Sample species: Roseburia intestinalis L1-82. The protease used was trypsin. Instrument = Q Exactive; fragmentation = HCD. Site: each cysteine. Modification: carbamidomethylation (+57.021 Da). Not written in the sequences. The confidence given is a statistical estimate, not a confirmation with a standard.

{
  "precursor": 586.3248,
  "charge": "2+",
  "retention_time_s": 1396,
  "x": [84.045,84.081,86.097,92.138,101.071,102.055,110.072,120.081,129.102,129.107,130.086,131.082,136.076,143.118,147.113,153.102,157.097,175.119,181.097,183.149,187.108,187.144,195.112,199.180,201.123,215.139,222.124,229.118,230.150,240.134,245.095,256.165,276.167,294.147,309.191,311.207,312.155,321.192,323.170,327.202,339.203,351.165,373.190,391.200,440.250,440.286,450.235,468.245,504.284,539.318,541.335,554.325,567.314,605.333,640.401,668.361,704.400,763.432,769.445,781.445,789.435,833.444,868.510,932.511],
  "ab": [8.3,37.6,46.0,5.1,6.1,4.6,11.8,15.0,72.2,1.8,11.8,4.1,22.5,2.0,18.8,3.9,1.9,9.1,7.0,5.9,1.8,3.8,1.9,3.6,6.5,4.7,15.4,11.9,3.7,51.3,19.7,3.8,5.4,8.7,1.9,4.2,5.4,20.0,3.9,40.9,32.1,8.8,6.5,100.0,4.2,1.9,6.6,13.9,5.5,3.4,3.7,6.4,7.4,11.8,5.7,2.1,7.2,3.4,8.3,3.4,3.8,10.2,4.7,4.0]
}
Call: [-17.0265]-QKVEVTIPM[+15.9949]K [99%]
Monoisotopic mass: 1170.6318 Da
Explained intensity: 83%
Bonds covered: 8 of 9
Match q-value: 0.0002
Protein: Ribosome hibernation promoting factor (raiA, C7G8P2)
Residues the ladder does not order: Q1-K2
Labelled peaks:
84.05	a1
84.08	Imm-K-NH3
86.10	Imm-L/I
101.07	Imm-Q
102.06	Imm-E
129.10	y1-H2O
130.09	y1-NH3
147.11	y1
187.14	internal-TI-CO
201.12	internal-VT
215.14	internal-TI
222.12	b2-H2O
229.12	internal-VE
230.15	y2-CH4SO
240.13	b2
245.10	internal-PM[+15.9949]
294.15	y2
311.21	a3
321.19	b3-H2O
327.20	y3-CH4SO
339.20	b3
373.19	y3-H2O
391.20	y3
440.25	a4
440.29	y4-CH4SO
450.24	b4-H2O
468.25	b4
504.28	y4
539.32	a5
541.34	y5-CH4SO
554.33	p-CH4SO²⁺
567.31	b5
605.33	y5
640.40	y6-CH4SO
668.36	b6
704.40	y6
763.43	b7-H2O
769.45	y7-CH4SO
781.45	b7
833.44	y7
868.51	y8-CH4SO
932.51	y8